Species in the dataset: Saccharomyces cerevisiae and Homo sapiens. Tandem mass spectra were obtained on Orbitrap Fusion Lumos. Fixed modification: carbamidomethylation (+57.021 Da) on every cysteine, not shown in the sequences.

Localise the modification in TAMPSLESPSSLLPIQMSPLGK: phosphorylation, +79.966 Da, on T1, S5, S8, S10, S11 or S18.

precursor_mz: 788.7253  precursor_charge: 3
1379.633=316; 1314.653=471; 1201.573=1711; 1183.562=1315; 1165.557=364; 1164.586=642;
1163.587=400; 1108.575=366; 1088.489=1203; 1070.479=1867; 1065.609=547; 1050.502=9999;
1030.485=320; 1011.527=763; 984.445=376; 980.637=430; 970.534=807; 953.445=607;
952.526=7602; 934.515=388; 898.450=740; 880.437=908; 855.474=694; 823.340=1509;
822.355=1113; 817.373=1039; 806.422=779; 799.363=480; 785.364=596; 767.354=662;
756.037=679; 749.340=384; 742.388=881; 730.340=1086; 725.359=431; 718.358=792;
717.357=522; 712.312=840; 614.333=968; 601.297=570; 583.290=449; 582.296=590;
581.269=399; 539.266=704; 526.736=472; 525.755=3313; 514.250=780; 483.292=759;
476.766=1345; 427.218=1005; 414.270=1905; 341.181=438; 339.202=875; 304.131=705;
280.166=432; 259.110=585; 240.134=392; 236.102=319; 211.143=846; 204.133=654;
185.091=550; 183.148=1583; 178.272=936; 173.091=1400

With the modification at S18, the peptide reads TAMPSLESPSSLLPIQMS[Phospho]PLGK. Checked against y9++ at 525.755, y9 at 1050.502 and b12 at 1201.573: S18 fits, no fit for S11. Looking at y9++ at 525.755, y9 at 1050.502 and b12 at 1201.573, the match is with S18, not with S10. There is a fit between y9++ at 525.755, y9 at 1050.502 and b12 at 1201.573 and S18, and none between y9++ at 525.755, y9 at 1050.502 and b12 at 1201.573 and S8.

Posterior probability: 0.99
Matched peaks: {"b2": 173.091, "int LP-CO": 183.148, "int PS": 185.091, "y2": 204.133, "int LP": 211.143, "b3": 304.131, "int PIQ": 339.202, "y4": 414.270, "int PSLE": 427.218, "y9-H3PO4++": 476.766, "y5-H3PO4": 483.292, "int PSLES": 514.250, "y9++": 525.755, "y5": 581.269, "y10++": 582.296, "b6-H2O": 583.290, "b6": 601.297, "y6-H3PO4": 614.333, "y6": 712.312, "y13-NH3++": 717.357, "b7": 730.340, "y7-H3PO4": 742.388, "b8-H2O": 799.363, "b8": 817.373, "y7-H2O": 822.355, "y7-NH3": 823.340, "y8-H3PO4": 855.474, "y9-H3PO4": 952.526, "y8": 953.445, "y9": 1050.502, "y10-H3PO4": 1065.609, "b11-H2O": 1070.479, "b11": 1088.489, "y10": 1163.587, "b12-H2O": 1183.562, "b12": 1201.573, "b13": 1314.653}